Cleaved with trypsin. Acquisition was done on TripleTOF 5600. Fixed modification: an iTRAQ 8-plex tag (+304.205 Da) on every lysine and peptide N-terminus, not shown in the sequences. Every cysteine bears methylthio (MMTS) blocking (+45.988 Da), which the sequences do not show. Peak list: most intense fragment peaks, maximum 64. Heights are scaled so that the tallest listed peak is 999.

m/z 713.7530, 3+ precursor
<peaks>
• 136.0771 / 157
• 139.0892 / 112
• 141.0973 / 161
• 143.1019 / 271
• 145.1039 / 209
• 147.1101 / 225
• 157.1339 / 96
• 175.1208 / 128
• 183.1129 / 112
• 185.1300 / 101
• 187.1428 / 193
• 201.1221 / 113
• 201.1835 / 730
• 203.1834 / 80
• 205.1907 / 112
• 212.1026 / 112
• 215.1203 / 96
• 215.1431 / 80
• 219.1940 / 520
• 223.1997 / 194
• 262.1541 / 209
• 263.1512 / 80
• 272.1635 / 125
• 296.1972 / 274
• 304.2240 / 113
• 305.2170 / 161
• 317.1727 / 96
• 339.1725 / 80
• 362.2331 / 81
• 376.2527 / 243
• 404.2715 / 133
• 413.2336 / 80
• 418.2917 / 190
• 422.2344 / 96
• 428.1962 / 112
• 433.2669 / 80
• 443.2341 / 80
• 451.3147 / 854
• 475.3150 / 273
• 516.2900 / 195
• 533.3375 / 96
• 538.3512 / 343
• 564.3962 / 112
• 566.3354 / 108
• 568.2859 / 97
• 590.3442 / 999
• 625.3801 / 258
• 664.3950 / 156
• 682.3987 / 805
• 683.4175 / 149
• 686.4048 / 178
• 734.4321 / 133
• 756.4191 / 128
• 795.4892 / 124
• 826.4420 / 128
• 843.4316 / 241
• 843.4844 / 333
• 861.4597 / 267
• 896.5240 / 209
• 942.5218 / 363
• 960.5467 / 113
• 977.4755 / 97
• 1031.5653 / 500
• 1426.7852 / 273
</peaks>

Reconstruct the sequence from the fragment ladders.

Given a precursor m/z of 713.7530 and a charge of 3+, the neutral mass equals 2138.237 Da.

y ions, from the C-terminus, starting at water plus a proton (19.018):
y1 451.3147: +432.2969 = K(+304.21)
y2 538.3512: +87.0365 = S
y3 625.3801: +87.0289 = S
y4 682.3987: +57.0186 = G
y5 795.4892: +113.0905 = L/I
y6 896.5240: +101.0348 = T
Last y -> MH+ (whole peptide): 1242.72 = a gap that this step does not resolve

Here is the b series, read from the N-terminus and starting from a proton (1.007):
b1 376.2527: +375.2454 = A with the terminal +304.21
b2 475.3150: +99.0623 = V
b3 590.3442: +115.0292 = D
b 861.4597: +271.1155 = tentatively D + R, order unknown
b 960.5467: +99.0870 = V
b 1031.5653: +71.0186 = A

b 1031.5653 plus y 896.5240 differs from the neutral mass plus two protons by 212.16 = tentatively L/I + V, order unknown

Together the steps give AVD(271.1155 Da)VA(212.16 Da)TLGSSK, with each open stretch written as its mass. I and L are not distinguished.

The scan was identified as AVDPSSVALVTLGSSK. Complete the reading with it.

The gap of 271.1155 is PSS, calculated 271.117.
The gap of 212.16 is LV, calculated 212.152.
Peptide mass: 2138.241 Da (calculated).

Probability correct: 0.99
Explained peaks:
y1 451.3147
y2 538.3512
y3 625.3801
y4 682.3987
y5 795.4892
y6 896.5240
y11^2 683.4175
b1 376.2527
b2 475.3150
b3 590.3442
b6 861.4597
b7 960.5467
b8 1031.5653
y4-H2O 664.3950
b5-H2O 756.4191
b7-H2O 942.5218
int. AL-CO 157.1339
int. VT-H2O 183.1129
int. AL 185.1300
int. VT 201.1221